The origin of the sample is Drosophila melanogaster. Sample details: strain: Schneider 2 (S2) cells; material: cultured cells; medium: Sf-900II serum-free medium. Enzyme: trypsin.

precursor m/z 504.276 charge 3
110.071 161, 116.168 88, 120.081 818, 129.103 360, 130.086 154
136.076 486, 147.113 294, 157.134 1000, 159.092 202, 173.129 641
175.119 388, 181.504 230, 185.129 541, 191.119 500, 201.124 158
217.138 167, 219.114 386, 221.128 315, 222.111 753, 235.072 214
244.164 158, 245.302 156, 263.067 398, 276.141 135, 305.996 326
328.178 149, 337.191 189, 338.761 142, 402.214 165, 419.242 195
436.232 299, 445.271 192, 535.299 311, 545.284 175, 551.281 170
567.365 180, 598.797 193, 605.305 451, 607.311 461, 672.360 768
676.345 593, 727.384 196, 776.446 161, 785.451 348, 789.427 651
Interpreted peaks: {"H immonium": 110.071, "F immonium": 120.081, "a2": 157.134, "y1": 175.119, "b2": 185.129, "y3": 436.232, "y4": 535.299, "y11-NH3++": 598.797, "y11++": 607.311, "y5": 672.360, "y6": 785.451}
Top hit: ALLGGANEIHVFNR 0.99
Molecular formula: C67H107N21O19 | Intensity explained: 35% | Bond coverage: 7 of 13 | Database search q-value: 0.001 | Protein: Karst, isoform E (kst, A8JNJ6) | Observed mass: 1509.806 Da | Order not shown by the fragments: A1-L2, G4-E8, F12-N13